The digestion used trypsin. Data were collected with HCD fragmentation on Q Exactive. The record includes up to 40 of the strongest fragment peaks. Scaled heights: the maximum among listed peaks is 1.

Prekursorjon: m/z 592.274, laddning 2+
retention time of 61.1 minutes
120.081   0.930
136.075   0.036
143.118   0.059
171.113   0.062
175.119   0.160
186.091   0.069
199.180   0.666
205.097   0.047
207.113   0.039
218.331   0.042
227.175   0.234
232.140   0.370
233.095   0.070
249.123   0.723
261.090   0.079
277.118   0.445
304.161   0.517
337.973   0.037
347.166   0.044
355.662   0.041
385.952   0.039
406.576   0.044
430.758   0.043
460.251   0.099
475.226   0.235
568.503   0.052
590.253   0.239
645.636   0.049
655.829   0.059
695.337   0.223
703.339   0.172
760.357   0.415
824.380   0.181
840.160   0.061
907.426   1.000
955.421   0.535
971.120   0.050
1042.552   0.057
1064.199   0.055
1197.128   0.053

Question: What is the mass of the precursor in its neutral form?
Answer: 1182.533 Da, from (m/z − 1.00728) × 2.

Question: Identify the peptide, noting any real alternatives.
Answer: FEFGLDQDGR
Certainty: 99%

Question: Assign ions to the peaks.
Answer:
175.119 → y1+
232.140 → y2+
347.166 → y3+
475.226 → y4+
590.253 → y5+
703.339 → y6+
760.357 → y7+
907.426 → y8+
277.118 → b2+
249.123 → a2+
143.118 → internal GL-CO
171.113 → internal GL
205.097 → internal FG
120.081 → imm(F)